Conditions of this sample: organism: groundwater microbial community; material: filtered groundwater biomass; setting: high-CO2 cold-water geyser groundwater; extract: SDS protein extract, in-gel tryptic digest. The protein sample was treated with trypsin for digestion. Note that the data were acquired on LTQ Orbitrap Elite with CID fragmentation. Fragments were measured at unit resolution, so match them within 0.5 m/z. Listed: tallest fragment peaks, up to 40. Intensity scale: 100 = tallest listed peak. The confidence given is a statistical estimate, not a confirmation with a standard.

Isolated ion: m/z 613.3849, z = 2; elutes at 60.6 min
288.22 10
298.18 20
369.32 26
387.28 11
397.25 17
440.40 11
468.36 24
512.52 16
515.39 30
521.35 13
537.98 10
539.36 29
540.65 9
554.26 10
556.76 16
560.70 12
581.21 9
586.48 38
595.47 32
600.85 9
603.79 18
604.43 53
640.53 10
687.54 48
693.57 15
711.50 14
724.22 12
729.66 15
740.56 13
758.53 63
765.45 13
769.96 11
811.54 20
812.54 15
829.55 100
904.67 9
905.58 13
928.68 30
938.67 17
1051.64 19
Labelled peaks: 288.22 = y2 | 387.28 = y3 | 515.39 = y4 | 586.48 = y5 | 687.54 = y6 | 758.53 = y7 | 829.55 = y8 | 928.68 = y9 | 298.18 = b3 | 397.25 = b4 | 468.36 = b5 | 539.36 = b6 | 640.53 = b7 | 711.50 = b8 | 938.67 = b10 | 1051.64 = b11 | 693.57 = b8-H2O | 440.40 = a5 | 369.32 = a4 or y3-H2O | 521.35 = b6-H2O or y10++ | 811.54 = y8-H2O or a9 | 604.43 = precursor-H2O++
Peptide call: LALVAATAQVLR (confidence 99%)
Modifications: none; Molecular formula: C55H100N16O15; Theoretical neutral mass: 1224.7554 Da; Backbone bonds with an ion: 9 of 11; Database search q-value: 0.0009; Observed mass: 1224.755 Da; Order not shown by the fragments: L1-L3